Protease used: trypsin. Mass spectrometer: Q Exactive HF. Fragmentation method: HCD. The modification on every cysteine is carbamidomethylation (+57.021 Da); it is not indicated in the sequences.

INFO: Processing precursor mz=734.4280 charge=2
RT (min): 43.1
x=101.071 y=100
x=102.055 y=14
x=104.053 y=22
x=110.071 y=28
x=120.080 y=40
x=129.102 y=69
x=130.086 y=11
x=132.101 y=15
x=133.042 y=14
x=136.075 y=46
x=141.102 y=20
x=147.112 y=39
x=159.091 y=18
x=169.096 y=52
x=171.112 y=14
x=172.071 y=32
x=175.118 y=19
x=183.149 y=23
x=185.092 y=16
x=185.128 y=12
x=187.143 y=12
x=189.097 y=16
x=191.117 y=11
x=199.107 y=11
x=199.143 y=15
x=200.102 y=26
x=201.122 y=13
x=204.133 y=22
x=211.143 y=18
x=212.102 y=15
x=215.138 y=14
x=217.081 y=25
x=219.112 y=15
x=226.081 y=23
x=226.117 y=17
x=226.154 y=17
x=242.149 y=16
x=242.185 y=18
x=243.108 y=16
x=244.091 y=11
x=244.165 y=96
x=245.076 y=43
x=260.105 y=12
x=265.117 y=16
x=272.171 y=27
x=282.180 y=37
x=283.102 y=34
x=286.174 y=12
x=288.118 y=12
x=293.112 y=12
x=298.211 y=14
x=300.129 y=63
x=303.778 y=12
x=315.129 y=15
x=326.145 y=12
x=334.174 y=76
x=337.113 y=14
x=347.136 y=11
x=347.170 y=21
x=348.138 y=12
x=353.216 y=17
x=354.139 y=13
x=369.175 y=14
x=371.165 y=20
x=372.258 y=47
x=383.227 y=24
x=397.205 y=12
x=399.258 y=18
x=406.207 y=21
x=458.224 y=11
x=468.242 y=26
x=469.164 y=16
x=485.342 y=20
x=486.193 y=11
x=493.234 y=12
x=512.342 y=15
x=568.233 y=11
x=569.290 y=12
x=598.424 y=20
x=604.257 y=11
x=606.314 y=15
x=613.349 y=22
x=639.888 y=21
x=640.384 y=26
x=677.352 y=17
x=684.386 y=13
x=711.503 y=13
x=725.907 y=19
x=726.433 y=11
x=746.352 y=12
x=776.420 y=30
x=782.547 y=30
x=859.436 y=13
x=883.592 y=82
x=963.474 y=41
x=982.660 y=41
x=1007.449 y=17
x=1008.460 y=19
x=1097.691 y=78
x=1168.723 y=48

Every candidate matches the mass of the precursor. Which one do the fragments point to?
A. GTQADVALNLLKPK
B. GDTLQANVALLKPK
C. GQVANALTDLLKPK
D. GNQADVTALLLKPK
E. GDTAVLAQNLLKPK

Answer D: GNQADVTALLLKPK. Matched b and y ions by option: 5 for A, 5 for B, 5 for C, 15 for D and 5 for E.

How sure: 99%
Fragment assignments: 147.112 (y1) | 244.165 (y2) | 372.258 (y3) | 485.342 (y4) | 598.424 (y5) | 711.503 (y6) | 782.547 (y7) | 883.592 (y8) | 982.660 (y9) | 1097.691 (y10) | 1168.723 (y11) | 172.071 (b2) | 300.129 (b3) | 371.165 (b4) | 486.193 (b5) | 129.102 (y1-H2O) | 130.086 (y1-NH3) | 226.154 (y2-H2O) | 639.888 (y12-H2O++) | 640.384 (y12-NH3++) | 283.102 (b3-NH3) | 354.139 (b4-NH3) | 469.164 (b5-NH3) | 568.233 (b6-NH3) | 725.907 (precursor-NH3++) | 286.174 (int TAL) | 298.211 (int ALL) | 315.129 (int QAD) | 399.258 (int TALL) | 101.071 (imm. Q)